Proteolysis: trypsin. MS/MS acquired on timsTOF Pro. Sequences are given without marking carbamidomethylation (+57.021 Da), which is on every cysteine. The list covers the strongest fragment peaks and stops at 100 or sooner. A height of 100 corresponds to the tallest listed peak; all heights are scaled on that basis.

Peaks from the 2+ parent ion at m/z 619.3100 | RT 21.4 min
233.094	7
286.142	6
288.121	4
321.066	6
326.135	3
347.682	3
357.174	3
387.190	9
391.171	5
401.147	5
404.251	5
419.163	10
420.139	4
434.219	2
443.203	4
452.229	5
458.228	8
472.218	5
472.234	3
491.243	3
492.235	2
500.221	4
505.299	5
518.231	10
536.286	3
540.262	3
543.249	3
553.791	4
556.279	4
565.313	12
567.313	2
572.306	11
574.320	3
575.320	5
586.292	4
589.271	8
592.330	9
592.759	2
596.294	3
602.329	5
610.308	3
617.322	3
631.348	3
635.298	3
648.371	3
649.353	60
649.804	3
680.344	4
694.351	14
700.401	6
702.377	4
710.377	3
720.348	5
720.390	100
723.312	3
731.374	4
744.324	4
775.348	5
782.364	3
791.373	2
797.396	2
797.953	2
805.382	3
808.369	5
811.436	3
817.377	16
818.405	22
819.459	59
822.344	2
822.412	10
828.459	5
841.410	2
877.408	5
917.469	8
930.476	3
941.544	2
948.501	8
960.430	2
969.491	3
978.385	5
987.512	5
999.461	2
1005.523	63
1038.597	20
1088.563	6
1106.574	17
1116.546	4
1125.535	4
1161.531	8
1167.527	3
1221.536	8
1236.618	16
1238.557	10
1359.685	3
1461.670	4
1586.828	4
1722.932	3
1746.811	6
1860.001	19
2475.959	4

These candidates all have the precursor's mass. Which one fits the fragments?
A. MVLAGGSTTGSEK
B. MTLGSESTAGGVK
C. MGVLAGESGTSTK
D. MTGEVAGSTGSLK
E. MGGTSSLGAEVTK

D, sequence MTGEVAGSTGSLK.

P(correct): 0.99
Interpreted peaks: b_2 = 233.094, int. GEV = 286.142, int. TGE = 288.121, int. TGEV = 387.190, b_4-18 = 401.147, y_4 = 404.251, b_4 = 419.163, b_5-18 = 500.221, y_5 = 505.299, b_5 = 518.231, y_12^2 = 553.791, y_6-18 = 574.320, b_6 = 589.271, y_6 = 592.330, parent-18^2 = 610.308, y_7-18 = 631.348, y_7 = 649.353, y_8-18 = 702.377, y_8 = 720.390, y_9 = 819.459, y_10 = 948.501, y_11-18 = 987.512, y_11 = 1005.523, y_12-18 = 1088.563, y_12 = 1106.574